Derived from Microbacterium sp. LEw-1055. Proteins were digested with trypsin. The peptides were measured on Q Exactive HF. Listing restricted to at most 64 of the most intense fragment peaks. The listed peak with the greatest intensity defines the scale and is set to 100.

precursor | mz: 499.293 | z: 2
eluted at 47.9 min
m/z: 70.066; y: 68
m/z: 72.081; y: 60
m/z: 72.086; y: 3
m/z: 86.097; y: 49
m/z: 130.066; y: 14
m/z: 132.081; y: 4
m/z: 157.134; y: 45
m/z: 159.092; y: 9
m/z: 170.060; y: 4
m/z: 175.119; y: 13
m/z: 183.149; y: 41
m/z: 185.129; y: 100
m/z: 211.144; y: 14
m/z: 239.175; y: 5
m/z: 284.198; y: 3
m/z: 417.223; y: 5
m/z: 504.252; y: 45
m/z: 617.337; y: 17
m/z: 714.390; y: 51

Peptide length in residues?
It contains 10 residues.

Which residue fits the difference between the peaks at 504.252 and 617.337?
That is a gap of 113.085, so it matches leucine or isoleucine (L/I) (residue mass 113.084).

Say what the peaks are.
y1 = 175.119, y4 = 417.223, y5 = 504.252, y6 = 617.337, y7 = 714.390, b2 = 185.129, b3 = 284.198, a2 = 157.134, PL-CO internal = 183.149, PL internal = 211.144, immonium P = 70.066, immonium V = 72.081, immonium L/I = 86.097

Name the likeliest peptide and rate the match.
IAVPLSGNAR, probability 0.99